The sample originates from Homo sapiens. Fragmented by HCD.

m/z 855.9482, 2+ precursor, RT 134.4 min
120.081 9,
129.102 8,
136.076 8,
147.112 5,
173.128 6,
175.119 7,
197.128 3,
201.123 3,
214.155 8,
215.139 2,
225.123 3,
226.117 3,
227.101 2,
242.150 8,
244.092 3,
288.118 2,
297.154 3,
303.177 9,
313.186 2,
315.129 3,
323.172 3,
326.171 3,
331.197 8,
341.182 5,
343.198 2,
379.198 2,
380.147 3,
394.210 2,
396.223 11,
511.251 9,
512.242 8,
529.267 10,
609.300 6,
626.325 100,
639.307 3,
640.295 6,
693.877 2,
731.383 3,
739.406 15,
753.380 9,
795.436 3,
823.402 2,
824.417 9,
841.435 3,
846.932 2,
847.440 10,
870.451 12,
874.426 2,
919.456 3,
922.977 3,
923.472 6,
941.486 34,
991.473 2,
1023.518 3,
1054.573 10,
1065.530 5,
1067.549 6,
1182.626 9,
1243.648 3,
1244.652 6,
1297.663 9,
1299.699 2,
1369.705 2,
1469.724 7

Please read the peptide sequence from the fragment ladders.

A precursor at m/z 855.9482 with charge 2+ means a neutral mass of 1709.882 Da.

The y-ion series, read from the C-terminus, with a start of 19.018 (water plus a proton):
y1 175.119: +156.101 = R
y2 303.177: +128.058 = Q
y? 626.325: +323.148 = maybe H + W; order not shown
y? 739.406: +113.081 = L/I
y? 870.451: +131.045 = M
y? 941.486: +71.035 = A
y? 1054.573: +113.087 = L/I
y? 1297.663: +243.090 = maybe D + Q, or E + N, or G + W; order not shown
From the final y ion to the whole peptide (MH+): 413.23 = an unread stretch

b series read N-terminus first; origin at a proton (1.007):
b2 242.150: +241.143 = maybe L/I + Q; order not shown
b3 343.198: +101.048 = T
b? 529.267: +186.069 = maybe W, or A + D, or E + G; order not shown
b? 841.435: +312.168 = an unread stretch
b? 1182.626: +341.191 = an unread stretch

b 343.198 plus y 1297.663 differs from the neutral mass plus two protons by 71.04 = A
b 529.267 plus y 1297.663 differs from the neutral mass plus two protons by 115.03 = D
b 529.267 plus y 1054.573 differs from the neutral mass plus two protons by 128.06 = Q
b 1182.626 plus y 626.325 differs from the neutral mass plus two protons by 97.05 = P
b 1182.626 plus y 303.177 differs from the neutral mass plus two protons by 226.09 = maybe E + P; order not shown

Putting the steps together: [241.143]TADQLAMLP[226.09]QR. This is not a full sequence. Read L as L or I.

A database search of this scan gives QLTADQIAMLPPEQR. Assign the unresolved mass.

241.143: QL, 241.143 by calculation
226.09: PE, 226.095 by calculation
The whole peptide comes to 1709.877 Da, against 1709.882 measured.

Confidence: 0.99
Annotation: y1 175.119; internal LT-H2O 197.128; a2 214.155; internal LT 215.139; b2-NH3 225.123; internal PE 227.101; b2 242.150; internal DQ 244.092; internal TAD 288.118; y2 303.177; internal QIA 313.186; internal ADQ 315.129; b3-NH3 326.171; b3 343.198; b4-H2O 396.223; b5-H2O 511.251; b5-NH3 512.242; b5 529.267; y5-NH3 609.300; y5 626.325; b6-H2O 639.307; b6-NH3 640.295; y6 739.406; b7-NH3 753.380; b8-NH3 824.417; b8 841.435; precursor-H2O++ 846.932; precursor-NH3++ 847.440; y7 870.451; y8-H2O 923.472; y8 941.486; y9 1054.573; b10-H2O 1067.549; b11 1182.626; y11 1297.663; y13 1469.724